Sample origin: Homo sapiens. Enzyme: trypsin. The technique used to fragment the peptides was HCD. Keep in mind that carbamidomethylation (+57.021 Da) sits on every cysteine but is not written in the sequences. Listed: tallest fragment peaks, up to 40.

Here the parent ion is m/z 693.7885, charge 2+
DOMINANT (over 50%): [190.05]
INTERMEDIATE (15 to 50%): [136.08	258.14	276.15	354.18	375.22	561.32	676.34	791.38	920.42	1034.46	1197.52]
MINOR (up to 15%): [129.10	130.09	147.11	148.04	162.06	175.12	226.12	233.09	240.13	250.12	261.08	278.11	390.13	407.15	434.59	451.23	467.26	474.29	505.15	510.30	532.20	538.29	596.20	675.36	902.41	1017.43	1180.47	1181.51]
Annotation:
147.11 → y1
276.15 → y2
375.22 → y3
474.29 → y4
561.32 → y5
676.34 → y6
791.38 → y7
920.42 → y8
1034.46 → y9
1197.52 → y10
190.05 → b1
596.20 → b4
129.10 → y1-18
130.09 → y1-17
258.14 → y2-18
902.41 → y8-18
1017.43 → y9-17
532.20 → b4-64
162.06 → a1
250.12 → internal YN-28
278.11 → internal YN
407.15 → internal YNE
136.08 → Imm-Y
Rank 1: (+42.01)-M(+15.99)YNEDDSVVEK
Match confidence: very high, 99%
Formula: C57H87N13O25S; Mass error: -2.3 ppm; Taxon: Homo sapiens; Precursor neutral mass: 1385.562 Da; Residues the ladder does not order: none